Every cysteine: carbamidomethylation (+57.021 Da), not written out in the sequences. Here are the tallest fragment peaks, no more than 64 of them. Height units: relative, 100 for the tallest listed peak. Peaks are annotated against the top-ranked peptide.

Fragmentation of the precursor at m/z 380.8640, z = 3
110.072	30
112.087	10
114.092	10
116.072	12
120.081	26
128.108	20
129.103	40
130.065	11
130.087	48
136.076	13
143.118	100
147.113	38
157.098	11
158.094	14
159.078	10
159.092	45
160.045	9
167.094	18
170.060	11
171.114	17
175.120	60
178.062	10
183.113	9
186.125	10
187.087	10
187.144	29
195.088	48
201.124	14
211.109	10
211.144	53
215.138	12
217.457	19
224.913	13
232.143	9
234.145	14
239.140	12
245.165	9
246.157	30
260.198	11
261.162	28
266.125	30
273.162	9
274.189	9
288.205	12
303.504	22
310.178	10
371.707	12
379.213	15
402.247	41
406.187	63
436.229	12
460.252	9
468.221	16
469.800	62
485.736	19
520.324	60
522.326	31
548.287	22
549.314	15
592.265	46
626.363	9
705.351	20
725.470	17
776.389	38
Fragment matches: 175.120 = y1 +R; 246.157 = y2 +A; 406.187 = y3 +C; 592.265 = y4 +W; 705.351 = y5 +I; 776.389 = y6 +A; 485.736 = y8^2 +GH; 171.114 = b2 +GL; 436.229 = b5 +GHA; 549.314 = b6 +I; 158.094 = y1-17; 143.118 = a2; 266.125 = int. GHA; 379.213 = int. LGHA; 110.072 = H immonium; 112.087 = R-17 immonium; 159.092 = W immonium
Possible peptides:
  GLGHAIWCAR [99%]
Formula: C50H77N17O12S | Intensity explained: 38% | Cleavages seen: 7 of 9 | Measured neutral mass: 1139.570 Da | Residues the ladder does not order: G1-L2, G3-H4

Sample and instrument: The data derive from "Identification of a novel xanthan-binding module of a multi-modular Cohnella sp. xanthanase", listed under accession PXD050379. In terms of species, the sample is from Cohnella sp. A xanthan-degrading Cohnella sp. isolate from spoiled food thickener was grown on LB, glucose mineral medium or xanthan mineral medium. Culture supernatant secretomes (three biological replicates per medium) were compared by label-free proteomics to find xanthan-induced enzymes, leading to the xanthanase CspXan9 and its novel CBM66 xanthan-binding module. Recorded for this sample: strain: 56 VKM B-36720; genome: JAZDQE000000000; material: culture supernatant (secretome); extract: in-gel tryptic digest. The peptides come from proteins digested with trypsin. Fragment spectra were generated by HCD and measured on Q Exactive HF.